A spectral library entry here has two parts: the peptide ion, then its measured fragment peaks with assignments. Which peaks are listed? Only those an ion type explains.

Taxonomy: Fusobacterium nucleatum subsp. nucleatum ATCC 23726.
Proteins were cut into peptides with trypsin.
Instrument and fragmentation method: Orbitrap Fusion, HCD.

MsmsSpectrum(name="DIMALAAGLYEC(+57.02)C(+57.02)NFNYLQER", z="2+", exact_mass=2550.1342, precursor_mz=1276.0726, ms2=[(175.119,0.44,"y1"),(201.124,0.71,"a2"),(229.119,0.72,"b2"),(304.162,0.22,"y2"),(316.169,0.39,"internal IMA"),(360.159,0.85,"b3"),(371.194,0.22,"internal LQE"),(431.197,1.00,"b4"),(432.223,0.32,"y3"),(463.220,0.54,"internal GLYE"),(544.280,0.34,"b5"),(545.306,0.34,"y4"),(615.320,0.23,"b6"),(668.345,0.25,"b7-H2O"),(708.368,0.32,"y5"),(743.378,0.27,"b8"),(822.413,0.38,"y6"),(1243.553,0.25,"y9"),(1403.589,0.34,"y10"),(1532.623,0.26,"y11"),(1695.695,0.39,"y12"),(1865.800,0.31,"y14")])
Conf.: very strong, 99%